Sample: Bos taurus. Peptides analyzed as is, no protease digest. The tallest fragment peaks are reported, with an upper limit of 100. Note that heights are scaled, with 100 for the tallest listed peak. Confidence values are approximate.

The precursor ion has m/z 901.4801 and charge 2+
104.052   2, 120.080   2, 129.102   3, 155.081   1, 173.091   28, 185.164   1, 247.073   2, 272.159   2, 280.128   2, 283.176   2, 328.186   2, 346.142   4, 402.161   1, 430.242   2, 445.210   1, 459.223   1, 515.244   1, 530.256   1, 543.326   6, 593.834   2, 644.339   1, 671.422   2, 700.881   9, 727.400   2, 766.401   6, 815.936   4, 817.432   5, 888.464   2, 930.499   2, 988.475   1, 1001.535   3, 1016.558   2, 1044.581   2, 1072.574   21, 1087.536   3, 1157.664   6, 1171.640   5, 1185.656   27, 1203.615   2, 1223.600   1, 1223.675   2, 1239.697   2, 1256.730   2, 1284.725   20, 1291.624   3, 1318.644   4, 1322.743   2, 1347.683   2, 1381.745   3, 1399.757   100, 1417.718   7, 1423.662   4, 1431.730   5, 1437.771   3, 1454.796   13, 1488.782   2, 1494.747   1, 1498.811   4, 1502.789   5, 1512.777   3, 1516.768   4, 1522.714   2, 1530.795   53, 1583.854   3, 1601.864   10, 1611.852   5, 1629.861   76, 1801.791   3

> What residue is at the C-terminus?
G, that is, glycine.

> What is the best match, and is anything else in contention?
GPKFLKSGDAAIVDMVPG
Confidence in the match: 0.99
Lower-ranked matches: nothing close

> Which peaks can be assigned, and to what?
104.05 → imm. M
120.08 → imm. F
155.08 → b2
173.09 → y2
247.07 → internal DM
272.16 → y3
283.18 → b3
328.19 → internal IVD
346.14 → internal VDM
430.24 → b4
445.21 → internal VDMV
459.22 → internal IVDM
543.33 → b5
671.42 → b6
930.50 → b9
1001.54 → b10
1044.58 → a11
1072.57 → b11
1157.66 → a12
1185.66 → b12
1256.73 → a13
1284.73 → b13
1381.75 → b14-H2O
1399.76 → b14
1502.79 → a15
1512.78 → b15-H2O
1530.80 → b15
1601.86 → a16
1611.85 → b16-H2O
1629.86 → b16

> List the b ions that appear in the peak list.
b2, b3, b4, b5, b6, b9, b10, b11, b12, b13, b14, b15 and b16.

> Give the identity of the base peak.
That's b14 at m/z 1399.757, in other words the first 14 residues (GPKFLKSGDAAIVD), charge 1+.

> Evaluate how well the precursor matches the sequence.
+0.7 ppm, based on a calculated m/z of 901.4795.